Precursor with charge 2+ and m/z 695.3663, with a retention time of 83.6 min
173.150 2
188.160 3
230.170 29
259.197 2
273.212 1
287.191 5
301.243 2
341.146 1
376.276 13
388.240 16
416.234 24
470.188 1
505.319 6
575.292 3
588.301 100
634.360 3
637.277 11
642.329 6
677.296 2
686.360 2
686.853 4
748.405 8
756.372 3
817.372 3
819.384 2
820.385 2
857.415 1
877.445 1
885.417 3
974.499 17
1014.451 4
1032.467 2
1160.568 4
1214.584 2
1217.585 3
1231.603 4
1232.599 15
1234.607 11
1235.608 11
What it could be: {"[+229.1629]-GEPENEEK[+229.1629]": "high, 99%"}
PTMs: a TMT 6/10/11-plex tag on the N-terminus and a TMT 6/10/11-plex tag on K8 | Elemental formula: C53[13C]8H98N12[15N]2O22 | Calculated mass: 1388.7189 Da | Intensity explained: 45% | Species: Homo sapiens | Measured neutral mass: 1388.718 Da
Assignments:
376.276 → y(1)
505.319 → y(2)
634.360 → y(3)
748.405 → y(4)
877.445 → y(5)
974.499 → y(6)
287.191 → b(1)
416.234 → b(2)
642.329 → b(4)
756.372 → b(5)
885.417 → b(6)
1014.451 → b(7)
259.197 → a(1)
388.240 → a(2)
857.415 → a(6)
686.360 → precursor-H2O++
686.853 → precursor-NH3++
341.146 → int PEN
470.188 → int EPEN
230.170 → tag ion

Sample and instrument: The analysed material came from Homo sapiens. Conditions of this sample: material: lung tissue; clinical group: never-smoker lung adenocarcinoma without EGFR or ALK alteration; extract: tryptic peptides, high-pH reversed-phase fraction, global proteome; fraction: 22. The sample was digested using trypsin. Acquired on Q Exactive with HCD.